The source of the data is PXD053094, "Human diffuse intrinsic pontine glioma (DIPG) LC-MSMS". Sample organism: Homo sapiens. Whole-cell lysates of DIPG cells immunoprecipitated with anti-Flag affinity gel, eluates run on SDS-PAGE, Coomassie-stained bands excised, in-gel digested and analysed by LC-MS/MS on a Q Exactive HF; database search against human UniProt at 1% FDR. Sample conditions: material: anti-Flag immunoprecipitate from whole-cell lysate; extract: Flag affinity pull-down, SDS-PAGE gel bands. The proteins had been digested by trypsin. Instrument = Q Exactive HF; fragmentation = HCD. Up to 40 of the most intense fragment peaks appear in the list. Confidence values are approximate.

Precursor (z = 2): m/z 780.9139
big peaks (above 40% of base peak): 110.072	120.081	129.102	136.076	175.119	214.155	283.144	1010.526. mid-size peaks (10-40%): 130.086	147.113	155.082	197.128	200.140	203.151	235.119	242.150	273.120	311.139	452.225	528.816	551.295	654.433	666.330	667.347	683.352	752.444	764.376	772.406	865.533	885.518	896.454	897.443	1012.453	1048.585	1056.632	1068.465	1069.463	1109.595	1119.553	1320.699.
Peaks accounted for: 147.113 -> y1 | 752.444 -> y7 | 865.533 -> y8 | 311.139 -> b2 | 129.102 -> y1-H2O | 130.086 -> y1-NH3 | 283.144 -> a2 | 772.406 -> parent-NH3++ | 242.150 -> int. GLA | 110.072 -> H immonium | 120.081 -> F immonium | 136.076 -> Y immonium
Suggested sequence: FYEQQLGLAHQVK
Match confidence: 0.90
Formula: C72H109N19O20; Calculated mass: 1559.8096 Da; Error: +2.3 ppm; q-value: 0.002; Protein: Tetratricopeptide repeat protein 28 (TTC28, Q96AY4); Organism: Homo sapiens; Measured neutral mass: 1559.813 Da